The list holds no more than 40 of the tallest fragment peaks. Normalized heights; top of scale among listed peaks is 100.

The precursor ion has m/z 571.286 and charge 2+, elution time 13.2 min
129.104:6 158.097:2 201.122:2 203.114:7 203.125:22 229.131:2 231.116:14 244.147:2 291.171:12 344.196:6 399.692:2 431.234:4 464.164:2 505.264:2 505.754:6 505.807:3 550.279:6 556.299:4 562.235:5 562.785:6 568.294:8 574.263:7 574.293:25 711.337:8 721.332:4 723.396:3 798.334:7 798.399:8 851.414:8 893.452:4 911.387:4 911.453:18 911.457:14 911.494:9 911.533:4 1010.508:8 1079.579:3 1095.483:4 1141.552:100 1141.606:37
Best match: MVLSHPADSGK (confidence 99%)
Mods: none; Molecular formula: C48H80N14O16S; Calculated monoisotopic mass: 1140.5597 Da; Share of listed intensity explained: 38%; From protein: Ras-related protein Rab-25 (X801_07266, A0A1S8WR14); Neutral mass: 1140.557 Da
Matched peaks:
y3 +SGK: 291.171
y6 +PAD: 574.293
y7 +H: 711.337
y8++ +S: 399.692
y9 +L: 911.457
y10 +V: 1010.508
b2 +MV: 231.116
b3 +L: 344.196
b4 +S: 431.234
b5 +H: 568.294
b8 +PAD: 851.414
y1-H2O: 129.104
y9-H2O: 893.452
b5-H2O: 550.279
a2: 203.125
parent-NH3++: 562.785

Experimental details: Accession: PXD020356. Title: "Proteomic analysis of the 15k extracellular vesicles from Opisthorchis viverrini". The origin of the sample is Opisthorchis viverrini. Experimental condition: material: extracellular vesicles pelleting at 15,000 g (microvesicles); extract: EV cargo (luminal) proteins. Protease for the digest: trypsin. Spectrometer: TripleTOF 6600.